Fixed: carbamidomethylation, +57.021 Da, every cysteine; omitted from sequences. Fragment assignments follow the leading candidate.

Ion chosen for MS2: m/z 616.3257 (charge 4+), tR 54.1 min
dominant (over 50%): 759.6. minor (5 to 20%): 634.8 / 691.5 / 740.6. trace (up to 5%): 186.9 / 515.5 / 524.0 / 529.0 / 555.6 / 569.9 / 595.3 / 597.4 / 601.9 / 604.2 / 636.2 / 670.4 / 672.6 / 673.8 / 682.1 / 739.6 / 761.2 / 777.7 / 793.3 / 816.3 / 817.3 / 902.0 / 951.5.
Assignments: 601.9 [y15³⁺] | 672.6 [y17³⁺] | 691.5 [y18³⁺] | 740.6 [y19³⁺] | 759.6 [y20³⁺] | 902.0 [y15²⁺]
Sequences that fit:
#1 SVGFGLVYNSVAEAKKFEPTYR: good, 90%
PTMs: none | Precursor error: +3.9 ppm | Explained intensity: 77% | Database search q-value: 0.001 | Source protein: Small ribosomal subunit protein eS24A (RPS24A, P0CX31) | Precursor neutral mass: 2461.274 Da

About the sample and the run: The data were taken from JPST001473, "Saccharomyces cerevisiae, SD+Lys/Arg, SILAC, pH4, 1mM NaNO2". Sample from Saccharomyces cerevisiae. Light (control) and heavy Arg/Lys (nitrite-treated) whole-cell protein mixed equally, non-reducing SDS-PAGE, gel slices reduced, alkylated, trypsin-digested; nano-LC C18 gradient on LTQ-Orbitrap XL, top-3 CID MS/MS. Recorded for this sample: material: whole cells; medium: SD medium pH 4.0 with arginine and lysine; time: 1 h; extract: SDS-PAGE gel slice, trypsin digest; silac mix: light untreated control and heavy 1 mM NaNO2. The protease used was trypsin. Precursor fragmentation: CID. The fragment scans are low resolution (about ±0.5 m/z).